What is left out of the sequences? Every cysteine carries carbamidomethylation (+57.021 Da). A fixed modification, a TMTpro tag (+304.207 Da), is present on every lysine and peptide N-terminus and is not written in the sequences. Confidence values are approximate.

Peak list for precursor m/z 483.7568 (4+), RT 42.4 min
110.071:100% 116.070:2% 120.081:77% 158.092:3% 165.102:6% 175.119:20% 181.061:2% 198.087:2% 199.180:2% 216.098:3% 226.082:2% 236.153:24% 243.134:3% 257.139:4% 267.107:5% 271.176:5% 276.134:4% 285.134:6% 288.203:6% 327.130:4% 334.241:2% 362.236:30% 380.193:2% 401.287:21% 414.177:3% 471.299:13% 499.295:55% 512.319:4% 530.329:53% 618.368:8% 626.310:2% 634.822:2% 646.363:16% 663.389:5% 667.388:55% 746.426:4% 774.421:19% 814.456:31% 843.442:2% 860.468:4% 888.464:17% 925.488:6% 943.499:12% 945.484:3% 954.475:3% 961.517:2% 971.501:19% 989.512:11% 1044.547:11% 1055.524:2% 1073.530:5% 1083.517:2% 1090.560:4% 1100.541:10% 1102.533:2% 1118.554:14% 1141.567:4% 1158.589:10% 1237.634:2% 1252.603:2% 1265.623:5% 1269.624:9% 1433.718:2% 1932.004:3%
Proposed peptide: GHFQNTEFHELIR (99%)
Modifications: only the fixed ones; Formula: C81[13C]7H131N23[15N]2O24; Theoretical neutral mass: 1930.9974 Da; Cleavages seen: 12 of 12; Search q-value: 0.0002; Taxon: Rattus norvegicus; Residues whose order the peaks leave open: none
Fragment matches: 175.119 [y1 +R], 288.203 [y2 +I], 401.287 [y3 +L], 530.329 [y4 +E], 667.388 [y5 +H], 814.456 [y6 +F], 943.499 [y7 +E], 1044.547 [y8 +T], 1158.589 [y9 +N], 1433.718 [y11 +FQ], 362.236 [b1 +G], 499.295 [b2 +H], 646.363 [b3 +F], 774.421 [b4 +Q], 888.464 [b5 +N], 989.512 [b6 +T], 1118.554 [b7 +E], 1265.623 [b8 +F], 158.092 [y1-NH3], 271.176 [y2-NH3], 512.319 [y4-H2O], 925.488 [y7-H2O], 1141.567 [y9-NH3], 1269.624 [y10-NH3], 634.822 [y10-H2O^2], 971.501 [b6-H2O], 1100.541 [b7-H2O], 334.241 [a1], 471.299 [a2], 618.368 [a3], 746.426 [a4], 860.468 [a5], 961.517 [a6], 1090.560 [a7], 1237.634 [a8], 1932.004 [parent], 198.087 [int(NT-H2O)], 216.098 [int(NT)], 243.134 [int(EL)], 257.139 [int(HF-CO)], 267.107 [int(HE)], 276.134 [int(FQ)], 285.134 [int(HF)], 380.193 [int(HEL)], 414.177 [int(EFH)], 110.071 [Imm-H], 120.081 [Imm-F]

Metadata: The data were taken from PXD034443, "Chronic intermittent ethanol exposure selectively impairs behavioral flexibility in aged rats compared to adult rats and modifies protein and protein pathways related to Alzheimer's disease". Derived from Rattus norvegicus. Experimental condition: material: hippocampus; time: aged (70 weeks old at start); tmt mix: ethanol gavage and water gavage rats; fraction: 23. Enzyme: trypsin. The data come from Q Exactive HF.